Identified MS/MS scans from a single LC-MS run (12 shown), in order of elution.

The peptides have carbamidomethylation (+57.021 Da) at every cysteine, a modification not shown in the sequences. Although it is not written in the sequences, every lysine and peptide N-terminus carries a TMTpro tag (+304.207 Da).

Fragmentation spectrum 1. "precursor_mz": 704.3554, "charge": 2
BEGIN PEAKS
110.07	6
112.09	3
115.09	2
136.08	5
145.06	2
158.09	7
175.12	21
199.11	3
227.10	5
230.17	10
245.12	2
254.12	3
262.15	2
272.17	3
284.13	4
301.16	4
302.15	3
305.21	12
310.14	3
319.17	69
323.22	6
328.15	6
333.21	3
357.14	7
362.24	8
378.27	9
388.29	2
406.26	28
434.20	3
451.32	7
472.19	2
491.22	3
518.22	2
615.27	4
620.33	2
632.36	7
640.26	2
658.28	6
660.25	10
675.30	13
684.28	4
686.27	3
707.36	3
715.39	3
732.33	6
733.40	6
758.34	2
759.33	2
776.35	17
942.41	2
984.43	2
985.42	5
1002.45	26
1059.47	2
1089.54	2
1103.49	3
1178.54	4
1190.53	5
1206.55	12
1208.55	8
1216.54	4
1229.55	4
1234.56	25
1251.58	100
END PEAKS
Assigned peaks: {"319.17": "y3", "406.26": "b1", "1002.45": "y10", "175.12": "y1", "776.35": "y8", "675.30": "y7", "305.21": "whole tag", "378.27": "a1", "632.36": "b3", "158.09": "y1-NH3", "357.14": "int(PSGD)", "733.40": "b4", "328.15": "int(PET)", "658.28": "y7-NH3", "985.42": "y10-NH3", "227.10": "int(PE)", "301.16": "y3-H2O", "310.14": "int(PET-H2O)", "302.15": "y3-NH3", "199.11": "int(TP)", "491.22": "y5", "715.39": "b4-H2O", "112.09": "R-NH3 immonium", "434.20": "y4", "759.33": "y8-NH3", "758.34": "y8-H2O", "984.43": "y10-H2O", "245.12": "y2-NH3", "145.06": "int(SG)", "262.15": "y2", "1089.54": "b8"}
Candidate peptides:
- TPETPSGDGSR - 0.99
Molecular formula: C51[13C]7H95N15[15N]2O23; Bonds covered: 8 of 10; Residues whose order the peaks leave open: P2-E3, P5-S6

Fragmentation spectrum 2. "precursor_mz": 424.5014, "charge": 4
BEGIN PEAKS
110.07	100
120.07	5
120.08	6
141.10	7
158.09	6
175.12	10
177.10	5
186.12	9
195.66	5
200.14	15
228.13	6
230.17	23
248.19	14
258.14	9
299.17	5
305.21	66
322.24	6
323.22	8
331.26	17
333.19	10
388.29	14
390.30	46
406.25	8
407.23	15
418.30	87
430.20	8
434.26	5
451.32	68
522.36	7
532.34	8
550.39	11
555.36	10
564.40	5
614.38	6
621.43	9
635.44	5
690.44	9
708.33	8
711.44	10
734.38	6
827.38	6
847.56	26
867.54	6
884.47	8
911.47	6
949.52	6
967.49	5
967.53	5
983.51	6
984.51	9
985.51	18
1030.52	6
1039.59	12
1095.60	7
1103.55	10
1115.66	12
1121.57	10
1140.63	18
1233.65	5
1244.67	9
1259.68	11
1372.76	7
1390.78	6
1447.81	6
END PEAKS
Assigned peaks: {"110.07": "H immonium", "418.30": "b1", "451.32": "y1", "305.21": "whole tag", "390.30": "a1", "1140.63": "y7", "1039.59": "y6", "1259.68": "y8-H2O", "555.36": "b2", "711.44": "y3", "1244.67": "b8", "430.20": "int(TGDR)", "614.38": "y2", "867.54": "y4", "967.53": "b6-NH3"}
Candidate peptides:
- IHTGDRPYK - 0.98
Molecular formula: C64[13C]14H125N17[15N]4O20; Bonds covered: 7 of 8; Residues whose order the peaks leave open: G4-D5

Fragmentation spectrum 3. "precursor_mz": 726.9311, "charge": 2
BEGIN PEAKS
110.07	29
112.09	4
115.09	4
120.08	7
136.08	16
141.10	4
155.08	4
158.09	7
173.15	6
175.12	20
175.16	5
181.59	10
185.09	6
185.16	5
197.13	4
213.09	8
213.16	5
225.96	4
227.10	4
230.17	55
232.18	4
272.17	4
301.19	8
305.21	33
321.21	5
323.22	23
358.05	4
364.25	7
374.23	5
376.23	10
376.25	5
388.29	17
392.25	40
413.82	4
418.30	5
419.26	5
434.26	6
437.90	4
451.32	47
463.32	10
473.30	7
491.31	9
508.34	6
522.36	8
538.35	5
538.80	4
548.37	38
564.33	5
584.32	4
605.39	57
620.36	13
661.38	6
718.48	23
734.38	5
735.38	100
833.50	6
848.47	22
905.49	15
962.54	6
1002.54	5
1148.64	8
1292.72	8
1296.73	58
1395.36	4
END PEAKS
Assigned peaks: {"735.38": "b4", "605.39": "y3", "451.32": "y1", "392.25": "b1", "548.37": "y2", "305.21": "whole tag", "718.48": "y4", "848.47": "b5", "905.49": "b6", "620.36": "b3", "463.32": "a2", "491.31": "b2", "364.25": "a1", "473.30": "b2-H2O", "833.50": "y5", "962.54": "y6", "1002.54": "b7", "155.08": "int(GP)"}
Candidate peptides:
- SVEDIGPK - 0.99
Molecular formula: C52[13C]14H111N11[15N]4O20; Bonds covered: 7 of 7; Residues whose order the peaks leave open: none

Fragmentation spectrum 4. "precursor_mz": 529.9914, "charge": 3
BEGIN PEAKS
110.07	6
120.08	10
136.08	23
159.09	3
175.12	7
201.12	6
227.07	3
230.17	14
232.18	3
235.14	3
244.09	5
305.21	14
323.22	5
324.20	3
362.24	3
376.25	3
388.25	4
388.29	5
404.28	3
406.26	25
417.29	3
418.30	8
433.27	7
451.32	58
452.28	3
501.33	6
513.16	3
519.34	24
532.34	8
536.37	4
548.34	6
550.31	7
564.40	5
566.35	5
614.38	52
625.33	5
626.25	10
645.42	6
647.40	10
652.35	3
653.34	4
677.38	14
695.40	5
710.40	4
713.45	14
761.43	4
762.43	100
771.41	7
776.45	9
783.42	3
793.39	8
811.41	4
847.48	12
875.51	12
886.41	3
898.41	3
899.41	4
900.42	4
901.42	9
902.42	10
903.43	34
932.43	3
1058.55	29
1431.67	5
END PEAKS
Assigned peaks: {"762.43": "b4", "451.32": "y1", "614.38": "y2", "406.26": "b1", "519.34": "b2", "136.08": "Y immonium", "713.45": "y3", "305.21": "whole tag", "875.51": "b5", "647.40": "b3", "501.33": "b2-H2O", "244.09": "int(QD)"}
Candidate peptides:
- TLQDIVYK - 0.99
Molecular formula: C61[13C]14H124N12[15N]4O20; Bonds covered: 7 of 7; Residues whose order the peaks leave open: none

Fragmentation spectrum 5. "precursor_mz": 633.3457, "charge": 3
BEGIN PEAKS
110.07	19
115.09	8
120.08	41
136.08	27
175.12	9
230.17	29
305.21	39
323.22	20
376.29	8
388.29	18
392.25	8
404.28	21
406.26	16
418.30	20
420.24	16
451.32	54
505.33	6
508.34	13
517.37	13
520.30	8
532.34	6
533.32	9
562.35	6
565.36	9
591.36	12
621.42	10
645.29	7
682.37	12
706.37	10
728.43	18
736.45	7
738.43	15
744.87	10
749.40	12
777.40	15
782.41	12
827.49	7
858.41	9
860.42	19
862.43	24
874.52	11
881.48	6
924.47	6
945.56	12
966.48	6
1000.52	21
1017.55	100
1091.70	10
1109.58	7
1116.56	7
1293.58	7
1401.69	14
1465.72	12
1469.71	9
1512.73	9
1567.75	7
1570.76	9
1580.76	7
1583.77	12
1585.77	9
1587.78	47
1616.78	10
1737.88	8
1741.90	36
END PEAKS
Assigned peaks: {"1017.55": "b5", "451.32": "y1", "120.08": "F immonium", "305.21": "whole tag", "1000.52": "b5-NH3", "738.43": "b3-NH3", "591.36": "b2-NH3", "782.41": "y4", "565.36": "y2", "881.48": "y5"}
Candidate peptides:
- RFFFDVGCNK - 0.90
Molecular formula: C75[13C]14H134N18[15N]4O21S; Bonds covered: 4 of 9; Residues whose order the peaks leave open: R1-D5, G7-C8

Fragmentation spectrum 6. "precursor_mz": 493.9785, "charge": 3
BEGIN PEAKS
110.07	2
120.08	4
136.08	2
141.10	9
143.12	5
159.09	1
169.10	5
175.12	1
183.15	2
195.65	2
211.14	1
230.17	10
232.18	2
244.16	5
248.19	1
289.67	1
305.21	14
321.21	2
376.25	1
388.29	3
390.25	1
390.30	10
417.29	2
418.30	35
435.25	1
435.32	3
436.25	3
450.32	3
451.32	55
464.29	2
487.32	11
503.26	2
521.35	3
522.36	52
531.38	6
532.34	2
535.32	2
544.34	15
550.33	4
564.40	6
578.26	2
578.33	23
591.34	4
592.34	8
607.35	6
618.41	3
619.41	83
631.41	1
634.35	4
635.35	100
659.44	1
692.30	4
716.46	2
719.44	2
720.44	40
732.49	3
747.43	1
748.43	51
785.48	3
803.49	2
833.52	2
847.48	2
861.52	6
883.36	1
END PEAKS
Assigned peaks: {"635.35": "b3", "619.41": "y3", "451.32": "y1", "522.36": "y2", "748.43": "b4", "720.44": "a4", "418.30": "b1", "578.33": "b2", "305.21": "whole tag", "390.30": "a1", "141.10": "int(PA-CO)", "607.35": "a3", "861.52": "b5", "169.10": "int(PA)", "550.33": "a2", "732.49": "y4", "183.15": "int(LP-CO)", "833.52": "a5", "211.14": "int(LP)"}
Candidate peptides:
- LCGILPAK - 0.99
Molecular formula: C55[13C]14H120N12[15N]4O16S; Bonds covered: 7 of 7; Residues whose order the peaks leave open: none

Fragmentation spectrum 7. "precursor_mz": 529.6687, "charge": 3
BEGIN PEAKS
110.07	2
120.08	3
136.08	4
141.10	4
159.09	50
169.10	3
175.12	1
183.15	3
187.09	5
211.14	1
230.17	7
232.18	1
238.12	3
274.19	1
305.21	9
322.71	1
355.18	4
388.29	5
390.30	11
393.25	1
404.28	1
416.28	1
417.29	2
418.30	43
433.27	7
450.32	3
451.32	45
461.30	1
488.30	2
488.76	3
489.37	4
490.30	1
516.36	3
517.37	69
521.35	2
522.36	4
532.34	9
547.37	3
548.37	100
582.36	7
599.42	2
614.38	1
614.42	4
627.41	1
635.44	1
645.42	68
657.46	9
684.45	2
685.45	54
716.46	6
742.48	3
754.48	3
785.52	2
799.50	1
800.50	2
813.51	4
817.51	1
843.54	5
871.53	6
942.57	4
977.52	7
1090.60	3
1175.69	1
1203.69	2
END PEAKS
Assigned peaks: {"548.37": "y2", "517.37": "b2", "645.42": "y3", "685.45": "b4", "159.09": "W immonium", "451.32": "y1", "418.30": "b1", "390.30": "a1", "305.21": "whole tag", "657.46": "a4", "871.53": "b5", "716.46": "y4", "843.54": "a5", "614.42": "b3", "141.10": "int(PA-CO)", "942.57": "b6", "489.37": "a2", "355.18": "int(PAW)", "169.10": "int(PA)", "627.41": "y3-H2O"}
Candidate peptides:
- IVPAWAPPK - 0.99
Molecular formula: C65[13C]14H125N13[15N]4O16; Bonds covered: 8 of 8; Residues whose order the peaks leave open: none

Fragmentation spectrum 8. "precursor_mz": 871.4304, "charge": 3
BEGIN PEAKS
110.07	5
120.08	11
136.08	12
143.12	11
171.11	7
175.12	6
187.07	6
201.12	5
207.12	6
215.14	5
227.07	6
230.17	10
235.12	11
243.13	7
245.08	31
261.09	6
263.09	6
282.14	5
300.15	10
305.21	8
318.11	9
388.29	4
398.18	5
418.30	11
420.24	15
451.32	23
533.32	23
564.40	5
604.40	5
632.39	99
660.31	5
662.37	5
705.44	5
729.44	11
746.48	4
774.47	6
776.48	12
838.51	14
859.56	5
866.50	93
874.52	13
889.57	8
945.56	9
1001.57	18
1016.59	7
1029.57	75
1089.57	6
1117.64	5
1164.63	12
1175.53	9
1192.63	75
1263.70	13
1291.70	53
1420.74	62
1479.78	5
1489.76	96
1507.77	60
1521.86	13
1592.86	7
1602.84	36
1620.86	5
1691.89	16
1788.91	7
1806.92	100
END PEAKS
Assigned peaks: {"1806.92": "b13", "632.39": "b3", "1489.76": "b10-H2O", "866.50": "b5", "1029.57": "b6", "1192.63": "b7", "1420.74": "b9", "1507.77": "b10", "1291.70": "b8", "1602.84": "b11-H2O", "245.08": "y2-H2O", "533.32": "b2", "1001.57": "a6", "1691.89": "b12", "420.24": "b1", "838.51": "a5", "1263.70": "a8", "1164.63": "a7", "136.08": "Y immonium", "235.12": "int(PH)", "143.12": "int(GL-CO)", "729.44": "b4", "300.15": "int(IAD)", "318.11": "int(MEG)", "305.21": "whole tag", "171.11": "int(GL)", "243.13": "int(LE)", "1592.86": "a11", "1788.91": "b13-H2O", "261.09": "int(ME)", "187.07": "int(AD)", "207.12": "int(PH-CO)", "263.09": "y2", "201.12": "int(SI)", "110.07": "H immonium", "1620.86": "b11", "604.40": "a3", "215.14": "int(LE-CO)", "1479.78": "a10", "660.31": "int(PHYYV)", "398.18": "int(PHY)"}
Candidate peptides:
- DLVPHYYVESIADLMEGLED - 0.99
Molecular formula: C111[13C]7H179N23[15N]2O39S; Bonds covered: 14 of 19; Residues whose order the peaks leave open: L14-L18, E19-D20

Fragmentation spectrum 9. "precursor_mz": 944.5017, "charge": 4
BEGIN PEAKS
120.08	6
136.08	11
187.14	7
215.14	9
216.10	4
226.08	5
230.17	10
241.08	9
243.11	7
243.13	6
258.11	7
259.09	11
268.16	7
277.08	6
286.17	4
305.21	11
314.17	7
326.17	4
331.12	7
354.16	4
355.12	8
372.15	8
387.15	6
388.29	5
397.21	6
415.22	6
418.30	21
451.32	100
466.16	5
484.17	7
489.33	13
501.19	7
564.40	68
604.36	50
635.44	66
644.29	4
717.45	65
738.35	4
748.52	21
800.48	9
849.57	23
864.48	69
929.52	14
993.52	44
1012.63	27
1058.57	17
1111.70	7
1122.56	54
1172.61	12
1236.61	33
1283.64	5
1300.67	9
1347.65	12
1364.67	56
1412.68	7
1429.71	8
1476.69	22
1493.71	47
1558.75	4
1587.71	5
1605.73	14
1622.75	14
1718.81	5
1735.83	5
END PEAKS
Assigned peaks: {"451.32": "y1", "864.48": "b5", "564.40": "y2", "635.44": "y3", "717.45": "b4", "1364.67": "b9", "1122.56": "b7", "604.36": "b3", "1493.71": "b10", "993.52": "b6", "1236.61": "b8", "1012.63": "y6", "849.57": "y5", "1476.69": "b10-NH3", "748.52": "y4", "418.30": "b1", "1058.57": "b7-CH4SO", "1622.75": "b11", "929.52": "b6-CH4SO", "1605.73": "b11-NH3", "489.33": "b2", "1347.65": "b9-NH3", "1172.61": "b8-CH4SO", "305.21": "whole tag", "259.09": "int(EE)", "136.08": "Y immonium", "215.14": "int(TI)", "1300.67": "b9-CH4SO", "241.08": "int(EE-H2O)", "800.48": "b5-CH4SO", "1429.71": "b10-CH4SO", "372.15": "int(ENQ)", "187.14": "int(TI-CO)", "1111.70": "y7", "501.19": "int(EENQ)", "243.11": "int(NQ)", "268.16": "int(LAT-H2O)", "258.11": "int(QE)", "331.12": "int(DSGA)", "415.22": "int(ELAT)", "243.13": "int(EL)", "277.08": "int(M(ox)E)", "387.15": "int(QEE)", "1735.83": "b12", "1718.81": "b12-NH3", "286.17": "int(LAT)", "216.10": "int(SGA)", "1558.75": "b11-CH4SO"}
Candidate peptides:
- LADLM(ox)EENQEELATIEALDSGAVYTLALK - 0.99
Molecular formula: C153[13C]14H274N34[15N]4O57S; Bonds covered: 19 of 28; Residues whose order the peaks leave open: A13-A22

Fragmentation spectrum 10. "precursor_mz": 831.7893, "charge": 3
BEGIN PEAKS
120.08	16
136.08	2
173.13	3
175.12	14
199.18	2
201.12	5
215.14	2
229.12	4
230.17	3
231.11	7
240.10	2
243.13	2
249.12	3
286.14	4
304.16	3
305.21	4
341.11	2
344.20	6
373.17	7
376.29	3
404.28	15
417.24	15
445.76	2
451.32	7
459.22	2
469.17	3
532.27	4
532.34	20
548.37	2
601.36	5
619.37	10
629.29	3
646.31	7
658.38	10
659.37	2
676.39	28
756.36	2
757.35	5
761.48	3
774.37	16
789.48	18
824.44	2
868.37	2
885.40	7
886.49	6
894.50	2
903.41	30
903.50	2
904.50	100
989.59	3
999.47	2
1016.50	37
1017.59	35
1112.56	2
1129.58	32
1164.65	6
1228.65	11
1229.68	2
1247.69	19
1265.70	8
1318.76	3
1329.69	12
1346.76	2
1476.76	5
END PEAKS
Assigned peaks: {"904.50": "b6", "1016.50": "y8", "1017.59": "b7", "1129.58": "y9", "903.41": "y7", "676.39": "b4", "532.34": "b2", "1247.69": "b9-H2O", "789.48": "b5", "774.37": "y6", "120.08": "F immonium", "404.28": "b1", "417.24": "y3", "175.12": "y1", "1329.69": "y11", "1228.65": "y10", "619.37": "b3", "658.38": "b4-H2O", "1265.70": "b9", "646.31": "y5", "885.40": "y7-H2O", "373.17": "int(SGLD)", "231.11": "int(FT-H2O)", "1164.65": "b8", "886.49": "b6-H2O", "201.12": "int(TV)", "1476.76": "y12", "601.36": "b3-H2O", "757.35": "y6-NH3", "229.12": "int(LD)", "286.14": "int(GLD)", "305.21": "whole tag", "532.27": "y4", "304.16": "y2", "989.59": "a7", "173.13": "int(TV-CO)", "761.48": "a5", "376.29": "a1", "629.29": "y5-NH3", "249.12": "int(FT)", "999.47": "y8-NH3", "243.13": "int(LE)", "215.14": "int(LE-CO)", "1112.56": "y9-NH3", "1346.76": "b10-H2O", "756.36": "y6-H2O", "659.37": "b4-NH3"}
Candidate peptides:
- VQSGLDLFTVLLEQNDLER - 0.99
Molecular formula: C104[13C]7H182N26[15N]2O36; Bonds covered: 18 of 18; Residues whose order the peaks leave open: none

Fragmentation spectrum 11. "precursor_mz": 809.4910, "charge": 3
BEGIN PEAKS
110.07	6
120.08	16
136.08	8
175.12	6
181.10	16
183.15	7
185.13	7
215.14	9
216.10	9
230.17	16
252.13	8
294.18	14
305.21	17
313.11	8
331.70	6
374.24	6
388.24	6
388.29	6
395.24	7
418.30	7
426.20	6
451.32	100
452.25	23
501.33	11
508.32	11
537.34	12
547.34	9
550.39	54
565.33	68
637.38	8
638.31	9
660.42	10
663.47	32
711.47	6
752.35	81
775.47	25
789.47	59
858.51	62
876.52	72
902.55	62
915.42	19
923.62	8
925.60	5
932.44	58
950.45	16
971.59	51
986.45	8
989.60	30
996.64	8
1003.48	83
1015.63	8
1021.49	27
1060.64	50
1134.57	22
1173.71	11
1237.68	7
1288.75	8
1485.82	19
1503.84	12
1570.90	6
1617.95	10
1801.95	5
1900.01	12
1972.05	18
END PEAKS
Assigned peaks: {"451.32": "y1", "876.52": "b5", "565.33": "b2", "858.51": "b5-H2O", "550.39": "y2", "971.59": "b6-H2O", "1060.64": "b7", "663.47": "y3", "989.60": "b6", "775.47": "b4", "452.25": "b1", "1485.82": "b11-H2O", "305.21": "whole tag", "120.08": "F immonium", "1503.84": "b11", "1173.71": "b8", "501.33": "b2-CH4SO", "216.10": "int(NT)", "215.14": "int(IT)", "996.64": "b7-CH4SO", "1288.75": "b9", "923.62": "y5", "185.13": "int(LA)", "374.24": "int(LFL)", "711.47": "b4-CH4SO", "925.60": "b6-CH4SO"}
Candidate peptides:
- M(ox)IPITLALDNTLFLVK - 0.99
Molecular formula: C101[13C]14H194N20[15N]4O29S; Bonds covered: 12 of 15; Residues whose order the peaks leave open: P3-I4, N10-T11, L12-F13

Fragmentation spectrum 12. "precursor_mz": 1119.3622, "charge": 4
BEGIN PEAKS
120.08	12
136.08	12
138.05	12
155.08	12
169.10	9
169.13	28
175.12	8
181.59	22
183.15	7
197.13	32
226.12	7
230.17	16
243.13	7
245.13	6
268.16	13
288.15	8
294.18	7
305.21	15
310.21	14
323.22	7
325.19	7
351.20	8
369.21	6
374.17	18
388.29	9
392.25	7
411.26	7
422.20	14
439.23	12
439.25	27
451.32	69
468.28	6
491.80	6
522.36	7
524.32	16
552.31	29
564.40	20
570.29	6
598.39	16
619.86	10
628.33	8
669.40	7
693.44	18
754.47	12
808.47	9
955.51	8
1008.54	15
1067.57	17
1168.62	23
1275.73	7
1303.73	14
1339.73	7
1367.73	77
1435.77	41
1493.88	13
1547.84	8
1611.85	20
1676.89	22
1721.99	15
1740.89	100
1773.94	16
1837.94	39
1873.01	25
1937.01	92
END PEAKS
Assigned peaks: {"1740.89": "b12", "1937.01": "b14", "1367.73": "b9", "451.32": "y1", "1435.77": "y10", "1837.94": "b13", "197.13": "int(PV)", "552.31": "int(PGIGNL)", "169.13": "int(PV-CO)", "439.25": "int(PVLE)", "1873.01": "y15-NH3", "1168.62": "y7", "1676.89": "b12-CH4SO", "1611.85": "b11", "564.40": "y2", "374.17": "int(PFE)", "693.44": "y3", "1067.57": "y6", "1773.94": "b13-CH4SO", "305.21": "whole tag", "1008.54": "b6", "1303.73": "b9-CH4SO", "310.21": "int(VLP)", "268.16": "int(IPG)", "120.08": "F immonium", "155.08": "int(PG)", "439.23": "int(PGIGN)", "169.10": "int(PA)", "808.47": "y4", "1547.84": "b11-CH4SO", "294.18": "int(PVP)", "243.13": "int(LE)", "1339.73": "a9", "325.19": "int(NLP)", "245.13": "int(PF)", "570.29": "int(PFEPV)", "468.28": "int(PAVTV)", "369.21": "int(PAVT)"}
Candidate peptides:
- FGIRDDM(ox)VLPFEPVPVLEIPGIGNLPAVTVCDELK - 0.90
Molecular formula: C192[13C]14H331N43[15N]4O58S2; Bonds covered: 13 of 34; Residues whose order the peaks leave open: F1-D6, M7-L9, P10-F11, P15-L25, P26-V28, V30-C31

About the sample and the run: Derived from Mus musculus. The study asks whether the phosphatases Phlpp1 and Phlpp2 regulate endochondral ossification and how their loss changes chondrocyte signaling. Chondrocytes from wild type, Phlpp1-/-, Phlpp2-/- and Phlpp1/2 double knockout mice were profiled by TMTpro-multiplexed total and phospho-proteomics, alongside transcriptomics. Experimental condition: material: chondrocytes; extract: total protein (unenriched); fraction: 11. Digestion: trypsin. Acquisition was done on Orbitrap Fusion Lumos.